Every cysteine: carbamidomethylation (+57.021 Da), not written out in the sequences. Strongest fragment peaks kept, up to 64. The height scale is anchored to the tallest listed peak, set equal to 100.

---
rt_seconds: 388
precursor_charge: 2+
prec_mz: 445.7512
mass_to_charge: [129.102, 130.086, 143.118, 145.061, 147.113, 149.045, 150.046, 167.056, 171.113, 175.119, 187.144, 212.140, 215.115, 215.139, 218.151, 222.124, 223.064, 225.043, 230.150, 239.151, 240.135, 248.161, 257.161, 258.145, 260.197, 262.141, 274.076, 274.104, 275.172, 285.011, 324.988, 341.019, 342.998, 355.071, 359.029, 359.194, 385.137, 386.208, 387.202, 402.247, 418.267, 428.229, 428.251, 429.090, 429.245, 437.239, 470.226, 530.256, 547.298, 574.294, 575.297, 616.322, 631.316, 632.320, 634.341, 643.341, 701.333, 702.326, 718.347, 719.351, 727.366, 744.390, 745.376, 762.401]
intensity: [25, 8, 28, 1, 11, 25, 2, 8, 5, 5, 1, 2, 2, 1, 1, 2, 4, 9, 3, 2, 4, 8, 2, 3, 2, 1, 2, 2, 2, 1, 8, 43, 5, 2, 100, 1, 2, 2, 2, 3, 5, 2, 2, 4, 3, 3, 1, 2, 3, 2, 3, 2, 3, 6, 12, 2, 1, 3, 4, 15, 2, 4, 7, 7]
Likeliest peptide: KQSEGLTK
Confidence in the match: very strong
Molecular formula: C37H67N11O14
Calculated monoisotopic mass: 889.4869 Da
Bond coverage: 6 of 7
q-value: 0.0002
Protein: B-cell receptor-associated protein 31 (BCAP31, P51572)
Position in protein: 214-221
Organism: Homo sapiens
Marked peaks:
- y1-H2O, 129.102
- y6, 634.341
- y1, 147.113
- y2, 248.161
- y1-NH3, 130.086
- y7, 762.401
- y7-NH3, 745.376
- y4, 418.267
- b2-NH3, 240.135
- b7, 744.390
- y2-H2O, 230.150
- prec-NH3(2+), 437.239
- b2, 257.161
- b6, 643.341
- b2-H2O, 239.151
- b7-NH3, 727.366
- b5, 530.256

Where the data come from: Sample source (organism): Homo sapiens. Experimental condition: strain: HEK293T; material: cells; genotype: control vector; treatment: control (empty vector); extract: anti-Flag immunoprecipitation. The sample was digested using trypsin. Spectra from Orbitrap Fusion Lumos, fragmentation method HCD.